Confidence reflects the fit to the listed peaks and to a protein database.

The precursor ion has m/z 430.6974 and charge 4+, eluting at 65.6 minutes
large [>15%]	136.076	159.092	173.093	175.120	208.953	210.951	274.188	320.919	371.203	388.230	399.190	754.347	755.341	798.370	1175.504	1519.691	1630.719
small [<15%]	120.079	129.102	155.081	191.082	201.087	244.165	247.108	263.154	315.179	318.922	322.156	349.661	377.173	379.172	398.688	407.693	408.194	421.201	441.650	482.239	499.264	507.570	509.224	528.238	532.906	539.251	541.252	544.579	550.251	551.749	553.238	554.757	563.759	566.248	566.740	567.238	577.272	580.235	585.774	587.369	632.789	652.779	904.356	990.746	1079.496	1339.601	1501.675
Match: AEYWAVSSLTGENVR + a calcium ion in place of two protons (+37.947 Da) (site open)
Assignment confidence: 40%
Fragment ions: 175.120 y1 +R, 274.188 y2 +V, 388.230 y3 +N, 550.251 y10++, 585.774 y11++ +A, 1519.691 y13 +YW, 201.087 b2 +AE, 371.203 y3-NH3, 541.252 y10-H2O++, 1339.601 y12-NH3, 1501.675 y13-H2O, 1630.719 y14-H2O, 173.093 a2, 136.076 Y immonium, 159.092 W immonium

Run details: The study covers Homo sapiens and Mus musculus. The digesting enzyme was trypsin. Which instrument? Q Exactive.